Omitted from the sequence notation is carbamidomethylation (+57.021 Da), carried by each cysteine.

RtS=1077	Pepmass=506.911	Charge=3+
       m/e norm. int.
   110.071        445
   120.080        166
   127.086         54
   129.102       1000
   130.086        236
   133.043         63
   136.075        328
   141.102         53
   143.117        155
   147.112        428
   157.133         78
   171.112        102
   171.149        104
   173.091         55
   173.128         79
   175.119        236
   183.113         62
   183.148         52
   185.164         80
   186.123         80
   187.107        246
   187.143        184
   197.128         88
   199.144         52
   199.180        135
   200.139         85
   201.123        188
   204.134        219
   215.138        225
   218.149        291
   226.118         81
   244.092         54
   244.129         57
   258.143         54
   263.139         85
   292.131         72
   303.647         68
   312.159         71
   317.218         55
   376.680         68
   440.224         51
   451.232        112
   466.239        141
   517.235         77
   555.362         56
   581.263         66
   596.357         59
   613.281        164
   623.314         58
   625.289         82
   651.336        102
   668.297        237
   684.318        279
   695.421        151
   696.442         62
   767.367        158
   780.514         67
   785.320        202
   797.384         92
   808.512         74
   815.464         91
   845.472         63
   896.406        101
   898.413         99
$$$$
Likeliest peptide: KDEIHEVSDGYAR [almost certain]
Mods: none
Molecular formula: C64H99N19O24
Theoretical neutral mass: 1517.7110 Da
Explained intensity: 25%
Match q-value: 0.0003
Observed mass: 1517.711 Da
Stretches of unproven order: K1-D2, E3-I4, G10-A12
Peak assignments: [(175.119, "y(1)+"), (466.239, "y(4)+"), (581.263, "y(5)+"), (668.297, "y(6)+"), (767.367, "y(7)+"), (896.406, "y(8)+"), (517.235, "y(9)++"), (244.129, "b(2)+"), (623.314, "b(5)+"), (312.159, "b(5)++"), (376.680, "b(6)++"), (226.118, "b(2)-H2O+"), (303.647, "b(5)-NH3++"), (110.071, "Imm-H"), (136.075, "Imm-Y")]

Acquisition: The study tests how 312 therapeutic compounds affect the metaproteomes of six ex vivo cultured human gut microbiota, looking at functional redundancy and antimicrobial resistance proteins. This deposit holds two label-free runs from the drug-screen plates. Sample conditions: organism: human gut metagenome; material: feces (ex vivo cultured gut microbiota). Digest: trypsin. Acquisition: HCD on Orbitrap Exploris 480.